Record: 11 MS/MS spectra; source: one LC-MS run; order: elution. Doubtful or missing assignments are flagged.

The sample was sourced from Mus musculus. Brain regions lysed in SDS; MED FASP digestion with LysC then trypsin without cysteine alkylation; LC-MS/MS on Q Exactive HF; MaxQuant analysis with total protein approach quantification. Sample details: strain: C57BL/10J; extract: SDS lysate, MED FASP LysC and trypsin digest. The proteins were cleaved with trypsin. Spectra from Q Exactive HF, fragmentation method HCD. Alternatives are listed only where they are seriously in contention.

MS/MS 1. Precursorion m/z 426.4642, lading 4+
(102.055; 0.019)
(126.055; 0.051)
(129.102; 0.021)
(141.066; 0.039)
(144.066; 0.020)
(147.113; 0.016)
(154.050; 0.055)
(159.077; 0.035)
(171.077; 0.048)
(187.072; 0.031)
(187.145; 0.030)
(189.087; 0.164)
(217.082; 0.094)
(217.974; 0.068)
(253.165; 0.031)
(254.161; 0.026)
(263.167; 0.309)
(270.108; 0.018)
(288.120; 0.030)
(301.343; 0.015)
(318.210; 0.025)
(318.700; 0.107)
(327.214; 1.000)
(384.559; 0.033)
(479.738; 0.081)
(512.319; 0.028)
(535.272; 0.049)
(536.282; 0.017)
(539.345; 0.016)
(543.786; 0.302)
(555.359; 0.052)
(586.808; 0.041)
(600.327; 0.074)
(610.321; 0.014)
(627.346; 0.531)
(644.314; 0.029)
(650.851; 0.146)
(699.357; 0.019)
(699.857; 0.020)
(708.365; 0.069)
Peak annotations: [(102.06, "imm E"), (129.10, "y1-18"), (147.11, "y1"), (189.09, "a2"), (217.08, "b2"), (270.11, "b3-18"), (288.12, "b3"), (535.27, "y9-17^2"), (543.79, "y9^2"), (600.33, "y10^2"), (650.85, "y11^2"), (699.36, "y12-18^2"), (699.86, "y12-17^2"), (708.37, "y12^2")]
ID: SEADTLPRSGEQERK
How sure: 90%
Other contenders: n/a
Modified residues: none | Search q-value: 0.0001 | Precursor neutral mass: 1701.828 Da

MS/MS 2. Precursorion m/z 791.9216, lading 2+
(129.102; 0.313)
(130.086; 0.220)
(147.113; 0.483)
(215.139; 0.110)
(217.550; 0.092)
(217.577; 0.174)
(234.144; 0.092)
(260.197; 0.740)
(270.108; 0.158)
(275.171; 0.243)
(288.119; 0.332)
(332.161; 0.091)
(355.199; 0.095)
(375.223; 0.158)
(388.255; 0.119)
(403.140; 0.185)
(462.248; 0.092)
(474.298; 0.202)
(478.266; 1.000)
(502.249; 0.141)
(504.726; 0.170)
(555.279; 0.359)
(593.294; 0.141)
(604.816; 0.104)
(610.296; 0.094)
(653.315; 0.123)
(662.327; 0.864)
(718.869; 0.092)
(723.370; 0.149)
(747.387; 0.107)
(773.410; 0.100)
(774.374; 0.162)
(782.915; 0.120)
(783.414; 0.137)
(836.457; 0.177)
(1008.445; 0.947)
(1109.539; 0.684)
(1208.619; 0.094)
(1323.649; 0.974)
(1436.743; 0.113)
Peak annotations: [(129.10, "y1-18"), (130.09, "y1-17"), (147.11, "y1"), (260.20, "y2"), (375.22, "y3"), (462.25, "b8^2"), (555.28, "b10^2"), (604.82, "b11^2"), (662.33, "b12^2"), (718.87, "b13^2"), (723.37, "b6"), (747.39, "y7"), (782.92, "prec-18^2"), (783.41, "prec-17^2"), (836.46, "b7"), (1208.62, "b11"), (1323.65, "b12"), (1436.74, "b13")]
ID: MRGHQLLSADVDIK
How sure: 98%
Other contenders: n/a
Modified residues: none | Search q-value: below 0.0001 | Precursor neutral mass: 1581.829 Da

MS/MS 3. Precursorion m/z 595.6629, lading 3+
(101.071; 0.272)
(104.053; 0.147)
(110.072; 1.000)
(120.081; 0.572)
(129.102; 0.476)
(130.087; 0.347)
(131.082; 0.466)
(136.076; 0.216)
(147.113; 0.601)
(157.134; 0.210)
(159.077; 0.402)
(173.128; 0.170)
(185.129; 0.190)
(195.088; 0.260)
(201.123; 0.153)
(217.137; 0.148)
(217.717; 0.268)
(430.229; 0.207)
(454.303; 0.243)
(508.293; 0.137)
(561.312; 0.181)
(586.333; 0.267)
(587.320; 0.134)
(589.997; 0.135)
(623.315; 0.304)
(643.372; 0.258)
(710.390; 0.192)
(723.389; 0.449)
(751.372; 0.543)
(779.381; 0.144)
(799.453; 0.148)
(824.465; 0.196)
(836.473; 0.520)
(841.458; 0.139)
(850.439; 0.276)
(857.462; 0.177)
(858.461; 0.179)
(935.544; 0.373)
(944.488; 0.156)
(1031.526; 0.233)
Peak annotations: [(101.07, "imm Q"), (110.07, "imm H"), (129.10, "y1-18"), (130.09, "y1-17"), (147.11, "y1"), (173.13, "internal LS-28"), (195.09, "b2"), (201.12, "internal LS"), (430.23, "y4"), (508.29, "b5"), (586.33, "y5"), (623.32, "b6"), (723.39, "y6"), (751.37, "b7"), (824.47, "y15^2"), (836.47, "y7"), (850.44, "b8"), (935.54, "y8")]
ID: HGLSLDQVVLHRPGEK
How sure: 99%
Other contenders: n/a
Modified residues: none | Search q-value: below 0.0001 | Precursor neutral mass: 1783.967 Da

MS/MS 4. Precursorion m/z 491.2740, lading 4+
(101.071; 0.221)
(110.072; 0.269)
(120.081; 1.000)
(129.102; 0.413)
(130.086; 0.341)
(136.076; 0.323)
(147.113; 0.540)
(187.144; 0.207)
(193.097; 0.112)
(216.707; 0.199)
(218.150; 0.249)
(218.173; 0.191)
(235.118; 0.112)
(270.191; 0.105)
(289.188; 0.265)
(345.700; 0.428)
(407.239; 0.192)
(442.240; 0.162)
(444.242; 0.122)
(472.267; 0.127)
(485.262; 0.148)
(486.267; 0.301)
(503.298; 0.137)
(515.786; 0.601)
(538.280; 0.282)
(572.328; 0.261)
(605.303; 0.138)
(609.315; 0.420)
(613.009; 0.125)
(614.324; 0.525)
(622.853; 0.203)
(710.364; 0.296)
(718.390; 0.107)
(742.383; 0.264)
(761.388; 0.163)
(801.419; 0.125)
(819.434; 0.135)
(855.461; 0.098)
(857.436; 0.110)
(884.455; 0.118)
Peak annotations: [(129.10, "y1-18"), (130.09, "y1-17"), (136.08, "imm Y"), (147.11, "y1"), (218.15, "y2"), (289.19, "y3"), (442.24, "b4"), (472.27, "y9^2"), (515.79, "y10^2"), (572.33, "y11^2"), (605.30, "b5"), (622.85, "y12^2"), (718.39, "b6"), (801.42, "b7-18"), (819.43, "b7")]
ID: GDLRYITISGNRVIDAAK
How sure: 99%
Other contenders: n/a
Modified residues: none | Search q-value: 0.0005 | Precursor neutral mass: 1961.067 Da

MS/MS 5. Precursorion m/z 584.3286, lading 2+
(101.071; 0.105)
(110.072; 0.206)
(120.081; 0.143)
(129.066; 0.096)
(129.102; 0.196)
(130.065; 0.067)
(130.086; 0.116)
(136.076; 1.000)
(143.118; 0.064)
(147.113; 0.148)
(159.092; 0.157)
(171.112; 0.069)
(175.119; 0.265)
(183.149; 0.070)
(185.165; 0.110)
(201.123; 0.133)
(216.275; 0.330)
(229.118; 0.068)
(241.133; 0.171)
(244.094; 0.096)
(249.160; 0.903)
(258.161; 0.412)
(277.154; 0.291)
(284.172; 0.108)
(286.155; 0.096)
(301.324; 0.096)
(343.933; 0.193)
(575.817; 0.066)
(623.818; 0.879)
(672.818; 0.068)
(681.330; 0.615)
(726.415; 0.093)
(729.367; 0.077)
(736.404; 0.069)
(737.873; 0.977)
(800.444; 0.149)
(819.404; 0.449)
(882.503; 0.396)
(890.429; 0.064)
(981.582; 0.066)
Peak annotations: [(110.07, "imm H"), (129.10, "y1-18"), (130.09, "y1-17"), (147.11, "y1"), (159.09, "imm W"), (258.16, "a2"), (284.17, "y2"), (286.16, "b2"), (575.82, "prec-17^2"), (726.42, "y6"), (882.50, "y8"), (981.58, "y9")]
ID: WVGVLSELHK
How sure: 99%
Other contenders: n/a
Modified residues: none | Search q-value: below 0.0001 | Precursor neutral mass: 1166.643 Da

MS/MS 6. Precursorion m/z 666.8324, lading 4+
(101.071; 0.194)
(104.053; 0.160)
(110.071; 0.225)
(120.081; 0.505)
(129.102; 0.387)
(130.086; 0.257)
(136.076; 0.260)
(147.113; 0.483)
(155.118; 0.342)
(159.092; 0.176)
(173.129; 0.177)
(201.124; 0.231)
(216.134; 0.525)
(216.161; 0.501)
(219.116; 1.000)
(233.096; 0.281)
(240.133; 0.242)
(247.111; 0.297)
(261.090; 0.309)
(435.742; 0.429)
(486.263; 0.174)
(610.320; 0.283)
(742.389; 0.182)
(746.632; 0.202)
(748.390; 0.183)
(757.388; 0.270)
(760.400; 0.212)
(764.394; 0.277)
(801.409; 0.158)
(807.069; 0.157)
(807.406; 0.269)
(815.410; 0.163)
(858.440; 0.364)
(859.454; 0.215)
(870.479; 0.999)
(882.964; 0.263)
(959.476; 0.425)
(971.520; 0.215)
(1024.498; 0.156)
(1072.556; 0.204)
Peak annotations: [(101.07, "imm Q"), (104.05, "imm M"), (129.10, "y1-18"), (130.09, "y1-17"), (147.11, "y1"), (219.12, "a2"), (240.13, "b3-64"), (247.11, "b2"), (435.74, "y7^2"), (486.26, "y8^2"), (815.41, "y14^2"), (870.48, "y7"), (971.52, "y8"), (1024.50, "y17^2")]
ID: M[Oxidation]VGTVIMMRMNQDGLTPQQRVDK
How sure: 85%
Other contenders: n/a
Modified residues: oxidation on M1 | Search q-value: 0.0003 | Precursor neutral mass: 2663.300 Da

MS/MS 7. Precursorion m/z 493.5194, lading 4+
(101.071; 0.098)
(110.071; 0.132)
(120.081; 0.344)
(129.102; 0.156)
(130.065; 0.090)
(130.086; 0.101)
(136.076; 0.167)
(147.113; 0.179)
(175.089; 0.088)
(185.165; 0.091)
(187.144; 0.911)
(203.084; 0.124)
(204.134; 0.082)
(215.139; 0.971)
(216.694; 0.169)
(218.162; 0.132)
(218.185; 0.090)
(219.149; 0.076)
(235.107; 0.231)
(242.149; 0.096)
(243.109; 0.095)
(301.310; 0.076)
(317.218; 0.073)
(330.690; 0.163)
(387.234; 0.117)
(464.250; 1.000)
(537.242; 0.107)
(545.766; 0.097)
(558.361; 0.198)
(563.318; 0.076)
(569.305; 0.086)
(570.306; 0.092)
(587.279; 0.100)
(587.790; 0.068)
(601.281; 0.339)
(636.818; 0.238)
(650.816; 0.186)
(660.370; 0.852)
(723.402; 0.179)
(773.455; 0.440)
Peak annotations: [(101.07, "imm Q"), (129.10, "y1-18"), (130.09, "y1-17"), (147.11, "y1"), (204.13, "y2"), (317.22, "y3"), (558.36, "y6"), (601.28, "b10^2"), (650.82, "b11^2")]
ID: MRSQEGRPMQVIGALIGK
How sure: 90%
Other contenders: n/a
Modified residues: none | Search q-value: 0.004 | Precursor neutral mass: 1970.048 Da
Apparently also in the isolation window: TLLPVPGYK, 2+, precursor 494.30. Ions: b2 215.14, y4 464.25, y5 563.32, y6 660.37, y7 773.46

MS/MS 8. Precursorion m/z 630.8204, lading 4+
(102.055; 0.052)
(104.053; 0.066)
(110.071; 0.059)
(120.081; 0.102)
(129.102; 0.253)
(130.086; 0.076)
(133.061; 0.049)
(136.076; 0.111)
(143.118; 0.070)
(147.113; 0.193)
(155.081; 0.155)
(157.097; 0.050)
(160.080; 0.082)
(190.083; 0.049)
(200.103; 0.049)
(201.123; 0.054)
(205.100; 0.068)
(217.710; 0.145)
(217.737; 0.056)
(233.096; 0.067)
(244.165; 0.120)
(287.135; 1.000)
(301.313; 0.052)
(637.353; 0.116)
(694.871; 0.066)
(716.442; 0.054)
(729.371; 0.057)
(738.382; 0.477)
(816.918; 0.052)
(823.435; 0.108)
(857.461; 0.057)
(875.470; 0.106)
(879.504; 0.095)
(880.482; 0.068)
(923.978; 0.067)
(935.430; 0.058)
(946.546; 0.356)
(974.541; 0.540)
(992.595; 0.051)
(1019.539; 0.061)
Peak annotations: [(102.06, "imm E"), (104.05, "imm M"), (110.07, "imm H"), (129.10, "y1-18"), (130.09, "y1-17"), (136.08, "imm Y"), (147.11, "y1"), (205.10, "a2"), (233.10, "b2"), (637.35, "y12^2"), (694.87, "y13^2"), (716.44, "y7"), (729.37, "y14-18^2"), (738.38, "y14^2"), (823.44, "y16^2"), (879.50, "y8"), (923.98, "y18^2"), (992.60, "y9")]
ID: MTAQELSNGISDSGHLYAALRASK
How sure: 90%
Other contenders: n/a
Modified residues: none | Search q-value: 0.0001 | Precursor neutral mass: 2519.252 Da

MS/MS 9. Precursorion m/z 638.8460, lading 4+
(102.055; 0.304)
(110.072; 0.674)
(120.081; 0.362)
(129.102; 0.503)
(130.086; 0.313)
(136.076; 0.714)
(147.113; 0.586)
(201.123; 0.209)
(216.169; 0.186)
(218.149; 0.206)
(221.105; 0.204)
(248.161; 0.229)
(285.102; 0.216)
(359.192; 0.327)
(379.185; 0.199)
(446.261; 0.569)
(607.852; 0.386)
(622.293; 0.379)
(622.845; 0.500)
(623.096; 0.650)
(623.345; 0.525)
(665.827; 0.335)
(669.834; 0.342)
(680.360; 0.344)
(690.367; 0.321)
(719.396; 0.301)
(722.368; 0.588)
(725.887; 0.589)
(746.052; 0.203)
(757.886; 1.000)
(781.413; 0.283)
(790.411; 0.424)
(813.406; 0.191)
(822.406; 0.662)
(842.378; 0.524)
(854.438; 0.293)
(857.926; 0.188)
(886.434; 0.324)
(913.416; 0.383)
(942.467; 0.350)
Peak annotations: [(110.07, "imm H"), (120.08, "imm F"), (129.10, "y1-18"), (130.09, "y1-17"), (147.11, "y1"), (201.12, "y2-17"), (218.15, "y2"), (221.11, "b2-64"), (285.10, "b2"), (607.85, "y11^2"), (622.85, "prec-64^4"), (623.10, "prec-64^4+i"), (623.35, "prec-64^4+2i"), (669.83, "b12^2"), (746.05, "b20^3")]
ID: HM[Oxidation]LPTVLRMAGDPVANVRFNVAK
How sure: 55%
Other contenders: n/a
Precursor neutral mass: 2551.355 Da

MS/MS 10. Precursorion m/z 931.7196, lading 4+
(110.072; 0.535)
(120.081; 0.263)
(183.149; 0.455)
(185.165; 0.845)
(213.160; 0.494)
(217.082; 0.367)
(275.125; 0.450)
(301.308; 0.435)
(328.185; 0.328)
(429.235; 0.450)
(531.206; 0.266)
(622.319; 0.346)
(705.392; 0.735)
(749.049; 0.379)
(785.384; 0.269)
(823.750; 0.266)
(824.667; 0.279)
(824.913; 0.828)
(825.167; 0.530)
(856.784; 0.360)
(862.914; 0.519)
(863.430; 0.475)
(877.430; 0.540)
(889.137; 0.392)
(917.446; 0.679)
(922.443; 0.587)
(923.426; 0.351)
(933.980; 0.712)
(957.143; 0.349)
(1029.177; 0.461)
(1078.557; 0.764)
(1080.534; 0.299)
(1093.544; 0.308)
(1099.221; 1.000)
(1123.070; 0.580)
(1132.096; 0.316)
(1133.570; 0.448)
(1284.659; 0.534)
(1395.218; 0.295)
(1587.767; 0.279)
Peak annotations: [(110.07, "imm H"), (185.17, "a2"), (213.16, "b2"), (328.19, "b3"), (429.24, "b4"), (856.78, "y23^3"), (957.14, "y26^3"), (1029.18, "y28^3"), (1078.56, "y19^2"), (1099.22, "y30^3"), (1284.66, "y23^2")]
ID: VLDTPLSEGDEPTTLPAQRDLGHTVQMEGYLGRK
How sure: 60%
Other contenders: n/a
Precursor neutral mass: 3722.849 Da

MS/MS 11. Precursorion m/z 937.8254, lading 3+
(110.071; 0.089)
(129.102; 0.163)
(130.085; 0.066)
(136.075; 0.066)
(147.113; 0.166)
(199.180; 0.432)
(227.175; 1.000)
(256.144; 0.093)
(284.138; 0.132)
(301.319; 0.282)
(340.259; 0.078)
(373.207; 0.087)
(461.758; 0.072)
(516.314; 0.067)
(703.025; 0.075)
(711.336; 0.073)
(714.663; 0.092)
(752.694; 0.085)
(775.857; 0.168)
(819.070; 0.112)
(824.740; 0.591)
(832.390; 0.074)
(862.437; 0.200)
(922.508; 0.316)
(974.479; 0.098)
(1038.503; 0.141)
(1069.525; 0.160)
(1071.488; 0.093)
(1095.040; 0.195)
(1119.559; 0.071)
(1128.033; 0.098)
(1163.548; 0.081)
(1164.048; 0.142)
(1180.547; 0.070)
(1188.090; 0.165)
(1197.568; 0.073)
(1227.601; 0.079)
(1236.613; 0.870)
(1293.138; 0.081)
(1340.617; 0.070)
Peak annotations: [(110.07, "imm H"), (129.10, "y1-18"), (130.09, "y1-17"), (147.11, "y1"), (199.18, "a2"), (227.18, "b2"), (256.14, "internal PW-28"), (284.14, "internal PW"), (340.26, "b3"), (461.76, "y9^2"), (516.31, "y5"), (824.74, "y22^3"), (862.44, "y23^3"), (922.51, "y9"), (1038.50, "y19^2"), (1095.04, "y20^2"), (1163.55, "y11-17"), (1188.09, "y21^2"), (1227.60, "y22-18^2"), (1236.61, "y22^2"), (1293.14, "y23^2"), (1340.62, "y13")]
ID: LLLPWLEARIHEGCEEPATHNALAK
How sure: 90%
Other contenders: n/a
Modified residues: none | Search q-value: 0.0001 | Precursor neutral mass: 2810.454 Da